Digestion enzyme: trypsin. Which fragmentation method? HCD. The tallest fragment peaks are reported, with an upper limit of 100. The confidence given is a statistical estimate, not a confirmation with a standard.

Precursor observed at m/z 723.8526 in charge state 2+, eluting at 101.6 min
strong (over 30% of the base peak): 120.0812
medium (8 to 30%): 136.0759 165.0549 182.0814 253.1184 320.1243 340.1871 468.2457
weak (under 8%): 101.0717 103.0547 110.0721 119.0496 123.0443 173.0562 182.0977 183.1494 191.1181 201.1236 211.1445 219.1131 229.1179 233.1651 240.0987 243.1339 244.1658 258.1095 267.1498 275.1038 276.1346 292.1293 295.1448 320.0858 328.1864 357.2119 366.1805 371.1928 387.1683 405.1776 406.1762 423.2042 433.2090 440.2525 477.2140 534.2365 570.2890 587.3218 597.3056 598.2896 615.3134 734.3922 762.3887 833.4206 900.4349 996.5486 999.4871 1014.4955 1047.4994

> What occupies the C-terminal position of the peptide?
That is tyrosine (Y).

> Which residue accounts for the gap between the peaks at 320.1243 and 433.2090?
The peaks are 113.0847 apart, matching leucine or isoleucine (L/I) with residue mass 113.0841.

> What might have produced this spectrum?
* DGFIPLEQFFAY: 99%

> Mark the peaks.
101.0717 -> Imm-Q, 120.0812 -> Imm-F, 136.0759 -> Imm-Y, 173.0562 -> b2, 182.0814 -> y1, 183.1494 -> internal IP-CO, 191.1181 -> internal FA-CO, 211.1445 -> internal IP, 219.1131 -> internal FA, 240.0987 -> internal EQ-H2O, 243.1339 -> internal LE, 253.1184 -> y2, 258.1095 -> internal EQ, 267.1498 -> internal FF-CO, 276.1346 -> internal QF, 292.1293 -> a3, 295.1448 -> internal FF, 320.1243 -> b3, 340.1871 -> internal PLE, 366.1805 -> internal FFA, 371.1928 -> internal LEQ, 387.1683 -> internal EQF-H2O, 405.1776 -> internal EQF, 423.2042 -> internal QFF, 433.2090 -> b4, 468.2457 -> internal PLEQ, 615.3134 -> internal PLEQF, 1014.4955 -> y8

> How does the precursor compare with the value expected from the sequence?
Referenced to the computed m/z of 723.8506, the error is +2.7 ppm.

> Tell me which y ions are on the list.
y1, y2 and y8.